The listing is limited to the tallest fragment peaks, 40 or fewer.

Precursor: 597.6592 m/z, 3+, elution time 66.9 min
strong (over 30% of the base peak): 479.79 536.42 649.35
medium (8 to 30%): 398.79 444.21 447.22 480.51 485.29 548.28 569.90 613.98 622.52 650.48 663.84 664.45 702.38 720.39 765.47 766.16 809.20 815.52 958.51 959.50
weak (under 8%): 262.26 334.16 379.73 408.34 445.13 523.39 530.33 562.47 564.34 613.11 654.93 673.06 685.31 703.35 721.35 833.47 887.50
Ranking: {"[TMT6plex]-LAALC[Carbamidomethyl]EALATTNASR": "confident, 99%"}
Precursor error: -0.1 ppm | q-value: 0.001
Assigned peaks: y2 262.26, b5++ 379.73, y8-H2O++ 408.34, y4 447.22, b7++ 479.79, b3 485.29, y5-H2O 530.33, b8++ 536.42, y5 548.28, b10++ 622.52, y6 649.35, y6 13C 650.48, b11-H2O++ 663.84, b11++ 673.06, y7-H2O 702.38, y7 720.39, y7 13C 721.35, b13++ 765.47, b14++ 809.20, y8 833.47, b6 887.50, b7 958.51, b7 13C 959.50

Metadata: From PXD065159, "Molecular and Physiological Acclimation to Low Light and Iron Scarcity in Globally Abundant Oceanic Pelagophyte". The sample was sourced from Pelagomonas calceolata. Sample conditions: strain: CCMP1756; material: cells; medium: Aquil synthetic seawater; mixed conditions: iron replete, deplete and resupply at high and low light, day and night, plus pooled reference; fraction: 10. Proteins were digested with trypsin. Peptides were fragmented with CID and the spectra were recorded on LTQ Orbitrap Velos. Fragment masses are of low resolution, good to about 0.5 m/z.